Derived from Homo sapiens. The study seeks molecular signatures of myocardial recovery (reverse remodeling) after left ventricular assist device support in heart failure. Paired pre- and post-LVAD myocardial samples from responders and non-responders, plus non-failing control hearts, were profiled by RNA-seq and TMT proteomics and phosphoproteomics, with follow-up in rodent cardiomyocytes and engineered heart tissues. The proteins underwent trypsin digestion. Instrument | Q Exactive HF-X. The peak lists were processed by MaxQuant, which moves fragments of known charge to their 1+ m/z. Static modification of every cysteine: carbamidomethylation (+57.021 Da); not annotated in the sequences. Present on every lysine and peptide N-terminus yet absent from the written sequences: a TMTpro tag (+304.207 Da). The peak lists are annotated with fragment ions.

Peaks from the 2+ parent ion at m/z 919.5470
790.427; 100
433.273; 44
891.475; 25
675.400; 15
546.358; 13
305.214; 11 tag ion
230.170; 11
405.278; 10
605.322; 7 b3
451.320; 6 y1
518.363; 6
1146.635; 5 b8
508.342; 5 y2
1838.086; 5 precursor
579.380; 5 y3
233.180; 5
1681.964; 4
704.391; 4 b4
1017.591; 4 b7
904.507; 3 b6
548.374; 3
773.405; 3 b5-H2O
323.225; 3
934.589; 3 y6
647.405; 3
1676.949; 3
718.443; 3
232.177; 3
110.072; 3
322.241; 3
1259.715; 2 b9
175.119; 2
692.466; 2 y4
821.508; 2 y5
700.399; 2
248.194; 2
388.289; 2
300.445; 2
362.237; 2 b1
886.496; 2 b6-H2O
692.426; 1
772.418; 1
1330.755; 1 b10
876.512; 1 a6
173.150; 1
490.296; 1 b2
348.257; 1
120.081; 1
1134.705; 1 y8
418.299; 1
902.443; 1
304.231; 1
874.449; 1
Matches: {"GQDVSILEIAGK": "99%"}
Modified residues: only the fixed ones; Molecular formula: C69[13C]14H142N16[15N]4O25; Precursor error: -0.6 ppm; Share of listed intensity explained: 22%; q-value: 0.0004; Residues the ladder does not order: S5-I6